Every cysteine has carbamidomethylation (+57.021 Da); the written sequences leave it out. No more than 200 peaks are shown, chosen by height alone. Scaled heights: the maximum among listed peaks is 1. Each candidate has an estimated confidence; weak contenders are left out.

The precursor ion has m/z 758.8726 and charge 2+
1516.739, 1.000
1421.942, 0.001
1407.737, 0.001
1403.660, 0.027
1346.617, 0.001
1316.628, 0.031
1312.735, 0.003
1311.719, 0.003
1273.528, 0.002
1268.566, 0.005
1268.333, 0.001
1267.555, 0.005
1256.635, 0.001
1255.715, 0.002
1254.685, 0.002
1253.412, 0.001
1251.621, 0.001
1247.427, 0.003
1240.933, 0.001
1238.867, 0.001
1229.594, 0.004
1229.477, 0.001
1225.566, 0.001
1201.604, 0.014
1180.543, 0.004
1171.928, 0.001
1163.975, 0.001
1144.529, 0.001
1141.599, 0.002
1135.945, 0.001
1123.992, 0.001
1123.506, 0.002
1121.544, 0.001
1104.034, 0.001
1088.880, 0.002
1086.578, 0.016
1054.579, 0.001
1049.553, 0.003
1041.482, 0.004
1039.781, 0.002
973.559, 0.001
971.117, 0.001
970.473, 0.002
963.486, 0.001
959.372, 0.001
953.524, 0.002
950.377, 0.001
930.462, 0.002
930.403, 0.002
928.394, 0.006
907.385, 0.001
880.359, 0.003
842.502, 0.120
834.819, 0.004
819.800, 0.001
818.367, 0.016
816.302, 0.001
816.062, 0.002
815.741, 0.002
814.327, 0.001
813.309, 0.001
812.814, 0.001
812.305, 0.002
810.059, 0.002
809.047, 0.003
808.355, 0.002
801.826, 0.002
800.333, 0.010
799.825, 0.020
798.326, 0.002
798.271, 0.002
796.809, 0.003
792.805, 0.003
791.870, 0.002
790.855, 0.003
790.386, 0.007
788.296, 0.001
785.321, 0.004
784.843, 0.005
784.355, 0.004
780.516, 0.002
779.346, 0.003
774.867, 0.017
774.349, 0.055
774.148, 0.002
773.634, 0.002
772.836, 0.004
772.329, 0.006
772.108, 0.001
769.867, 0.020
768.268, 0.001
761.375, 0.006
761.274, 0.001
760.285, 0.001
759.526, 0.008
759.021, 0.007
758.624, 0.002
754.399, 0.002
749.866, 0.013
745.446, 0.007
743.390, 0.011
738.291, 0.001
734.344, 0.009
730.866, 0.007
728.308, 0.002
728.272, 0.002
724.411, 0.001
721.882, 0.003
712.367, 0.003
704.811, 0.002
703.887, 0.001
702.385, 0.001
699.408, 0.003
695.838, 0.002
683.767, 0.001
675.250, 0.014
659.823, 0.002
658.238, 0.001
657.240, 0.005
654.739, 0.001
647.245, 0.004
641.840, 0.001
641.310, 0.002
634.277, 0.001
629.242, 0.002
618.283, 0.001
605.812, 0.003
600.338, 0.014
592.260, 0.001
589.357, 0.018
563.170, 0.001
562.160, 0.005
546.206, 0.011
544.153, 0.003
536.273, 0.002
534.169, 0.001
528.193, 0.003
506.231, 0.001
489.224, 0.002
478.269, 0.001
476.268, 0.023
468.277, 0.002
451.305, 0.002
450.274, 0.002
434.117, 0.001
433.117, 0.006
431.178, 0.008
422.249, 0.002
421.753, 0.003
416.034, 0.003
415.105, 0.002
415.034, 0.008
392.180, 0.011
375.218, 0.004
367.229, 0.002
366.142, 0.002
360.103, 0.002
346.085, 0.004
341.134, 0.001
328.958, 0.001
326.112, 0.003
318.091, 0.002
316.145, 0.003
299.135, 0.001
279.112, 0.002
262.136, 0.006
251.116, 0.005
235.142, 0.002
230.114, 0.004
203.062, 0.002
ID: LSDDDEPGVITLDK
Confidence in the match: 99%
Molecular formula: C64H105N15O27 | Cleavages seen: 9 of 13
Fragment matches: 421.753 (y8++), 431.178 (b4), 528.193 (b5-H2O), 546.206 (b5), 589.357 (y5), 657.240 (b6-H2O), 658.238 (b6-H2O isotope), 675.250 (b6), 745.446 (y7), 749.866 (p-H2O++), 842.502 (y8), 928.394 (b9), 1041.482 (b10), 1086.578 (y10), 1201.604 (y11), 1316.628 (y12), 1403.660 (y13), 1516.739 (p)

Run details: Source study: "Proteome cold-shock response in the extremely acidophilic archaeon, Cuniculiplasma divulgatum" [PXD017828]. Species of origin: Cuniculiplasma divulgatum. Enzyme: trypsin.